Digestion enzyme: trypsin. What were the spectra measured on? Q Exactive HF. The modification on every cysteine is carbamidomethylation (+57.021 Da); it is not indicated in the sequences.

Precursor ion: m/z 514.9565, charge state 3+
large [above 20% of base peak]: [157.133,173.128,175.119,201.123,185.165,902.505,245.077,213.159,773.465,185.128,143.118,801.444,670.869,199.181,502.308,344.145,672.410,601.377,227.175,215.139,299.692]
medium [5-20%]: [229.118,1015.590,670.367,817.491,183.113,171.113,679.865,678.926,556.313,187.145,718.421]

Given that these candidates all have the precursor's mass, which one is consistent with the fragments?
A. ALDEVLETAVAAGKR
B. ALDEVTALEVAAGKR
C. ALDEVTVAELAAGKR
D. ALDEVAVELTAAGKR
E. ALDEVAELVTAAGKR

Candidate A.

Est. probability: 99%
Peak identities: y1 175.119, y5 502.308, y6 601.377, y7 672.410, y8 773.465, y9 902.505, y10 1015.590, y13^2+ 679.865, b2 185.128, y13-H2O^2+ 670.869, a2 157.133, internal AV-CO 143.118, internal AV 171.113, internal VL-CO 185.165, internal LD-CO 201.123, internal VL 213.159, internal LD 229.118, internal DE 245.077, internal DEV 344.145